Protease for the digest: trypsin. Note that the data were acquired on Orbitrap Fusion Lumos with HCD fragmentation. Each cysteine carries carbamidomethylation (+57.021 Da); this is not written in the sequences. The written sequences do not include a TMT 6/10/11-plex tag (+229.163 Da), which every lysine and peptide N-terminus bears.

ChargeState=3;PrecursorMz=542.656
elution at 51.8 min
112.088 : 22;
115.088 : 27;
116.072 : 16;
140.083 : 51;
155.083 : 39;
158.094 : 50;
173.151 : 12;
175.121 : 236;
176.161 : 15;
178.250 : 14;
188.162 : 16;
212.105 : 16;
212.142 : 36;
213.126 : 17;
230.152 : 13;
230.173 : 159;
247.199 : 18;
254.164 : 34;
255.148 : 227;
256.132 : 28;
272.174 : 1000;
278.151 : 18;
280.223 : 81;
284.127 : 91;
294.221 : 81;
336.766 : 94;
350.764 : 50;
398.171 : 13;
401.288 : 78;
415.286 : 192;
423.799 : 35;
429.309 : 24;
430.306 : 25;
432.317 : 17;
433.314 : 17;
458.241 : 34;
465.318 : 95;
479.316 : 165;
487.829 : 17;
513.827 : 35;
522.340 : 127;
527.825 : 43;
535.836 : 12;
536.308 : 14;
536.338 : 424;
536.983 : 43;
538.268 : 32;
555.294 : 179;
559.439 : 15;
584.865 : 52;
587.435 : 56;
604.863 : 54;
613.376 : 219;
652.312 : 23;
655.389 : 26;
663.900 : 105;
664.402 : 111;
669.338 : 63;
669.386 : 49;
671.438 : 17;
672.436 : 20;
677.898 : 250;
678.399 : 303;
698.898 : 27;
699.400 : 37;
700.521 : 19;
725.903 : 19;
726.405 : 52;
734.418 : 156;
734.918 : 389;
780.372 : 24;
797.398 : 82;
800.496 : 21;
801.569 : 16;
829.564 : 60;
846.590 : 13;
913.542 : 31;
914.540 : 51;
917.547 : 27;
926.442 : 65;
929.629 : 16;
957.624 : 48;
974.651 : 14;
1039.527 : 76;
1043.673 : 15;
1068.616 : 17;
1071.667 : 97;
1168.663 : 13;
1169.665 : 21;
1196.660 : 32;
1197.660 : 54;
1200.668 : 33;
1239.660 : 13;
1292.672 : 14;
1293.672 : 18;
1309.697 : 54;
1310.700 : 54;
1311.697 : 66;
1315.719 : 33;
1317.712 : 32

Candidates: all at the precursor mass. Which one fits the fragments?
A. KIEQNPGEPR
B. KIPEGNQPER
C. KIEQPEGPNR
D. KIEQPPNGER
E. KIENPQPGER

Best fit: A

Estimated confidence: 99%
Peak identities:
y2+ 272.174
b5++ 536.338
b8++ isotope 678.399
b8++ 677.898
y1+ 175.121
y2-NH3+ 255.148
b7++ 613.376
b3++ 415.286
y5+ 555.294
b4++ 479.316
tag ion 230.173
b5+ 1071.667
internal-PGE 284.127
y7+ 797.398
b1++ 294.221
y9+ 1039.527
y8+ 926.442
y6+ 669.338
b3+ 829.564
b1+ 587.435
b7-NH3++ 604.863
b6++ 584.865
b2++ 350.764
y1-NH3+ 158.094
b8-NH3++ 669.386
b4+ 957.624
b5-NH3++ 527.825
parent-NH3+++ 536.983
internal-PG 155.083
y2-H2O+ 254.164
y4+ 458.241
y5-NH3+ 538.268
y7-NH3+ 780.372
y6-NH3+ 652.312
Imm-R-NH3 112.088
b2+ 700.521
y5++ 278.151
a4+ 929.629
internal-NP 212.105
a3+ 801.569
a1+ 559.439
a5+ 1043.673
internal-NPGE 398.171